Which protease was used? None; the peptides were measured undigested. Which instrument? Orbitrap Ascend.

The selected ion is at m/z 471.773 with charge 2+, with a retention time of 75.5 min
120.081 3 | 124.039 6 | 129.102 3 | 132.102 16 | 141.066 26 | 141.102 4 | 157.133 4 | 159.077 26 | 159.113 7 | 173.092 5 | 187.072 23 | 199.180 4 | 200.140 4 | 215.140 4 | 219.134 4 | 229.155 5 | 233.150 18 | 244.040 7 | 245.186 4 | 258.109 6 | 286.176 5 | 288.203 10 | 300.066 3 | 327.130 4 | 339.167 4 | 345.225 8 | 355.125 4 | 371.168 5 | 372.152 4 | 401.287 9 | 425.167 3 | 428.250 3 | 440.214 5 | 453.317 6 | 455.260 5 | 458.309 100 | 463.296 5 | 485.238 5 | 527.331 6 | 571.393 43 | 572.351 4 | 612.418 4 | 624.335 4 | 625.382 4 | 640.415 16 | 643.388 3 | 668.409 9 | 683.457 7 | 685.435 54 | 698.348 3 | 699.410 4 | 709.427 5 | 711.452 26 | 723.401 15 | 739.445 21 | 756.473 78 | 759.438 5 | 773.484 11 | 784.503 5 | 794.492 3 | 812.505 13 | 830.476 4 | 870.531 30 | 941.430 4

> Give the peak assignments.
132.102 y1 +L | 288.203 y2 +R | 401.287 y3 +L | 458.309 y4 +G | 571.393 y5 +L | 685.435 y6 +N | 756.473 y7 +A | 187.072 b2 +GE | 258.109 b3 +A | 372.152 b4 +N | 485.238 b5 +L | 668.409 y6-NH3 | 739.445 y7-NH3 | 355.125 b4-NH3 | 159.077 a2

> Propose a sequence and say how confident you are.
GEANLGLRL
How sure: 99%

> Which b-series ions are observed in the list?
b2, b3, b4 and b5.